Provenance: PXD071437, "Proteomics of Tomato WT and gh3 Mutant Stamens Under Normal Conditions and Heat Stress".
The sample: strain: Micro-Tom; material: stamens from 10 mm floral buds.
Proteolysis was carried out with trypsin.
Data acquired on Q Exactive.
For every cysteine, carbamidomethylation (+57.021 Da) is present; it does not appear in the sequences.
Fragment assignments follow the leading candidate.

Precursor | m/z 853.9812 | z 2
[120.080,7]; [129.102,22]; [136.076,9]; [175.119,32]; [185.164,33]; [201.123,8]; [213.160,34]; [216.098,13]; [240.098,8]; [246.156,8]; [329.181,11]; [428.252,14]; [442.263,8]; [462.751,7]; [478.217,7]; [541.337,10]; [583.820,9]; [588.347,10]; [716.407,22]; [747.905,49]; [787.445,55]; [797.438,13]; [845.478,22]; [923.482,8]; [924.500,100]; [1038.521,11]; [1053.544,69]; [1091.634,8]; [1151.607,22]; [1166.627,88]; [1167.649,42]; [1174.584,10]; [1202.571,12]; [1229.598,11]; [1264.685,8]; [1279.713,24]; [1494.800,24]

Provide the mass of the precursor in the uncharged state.
1705.948 Da, i.e. (m/z − 1.00728) × 2.

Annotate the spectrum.
- 175.12: y1
- 246.16: y2
- 588.35: y5
- 716.41: y6
- 787.45: y7
- 924.50: y8
- 462.75: y8²⁺
- 1053.54: y9
- 1166.63: y10
- 583.82: y10²⁺
- 1279.71: y11
- 1494.80: y13
- 747.91: y13²⁺
- 797.44: y14²⁺
- 213.16: b2
- 428.25: b4
- 541.34: b5
- 185.16: a2
- 845.48: precursor-NH3²⁺
- 216.10: internal-SQ
- 329.18: internal-SQL
- 442.26: internal-SQLL

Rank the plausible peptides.
LVSQLLEHAQTQLAR
How sure: 99%

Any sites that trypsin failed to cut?
No missed sites.

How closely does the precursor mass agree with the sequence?
Calculation gives m/z 853.9810, hence an error of +0.2 ppm.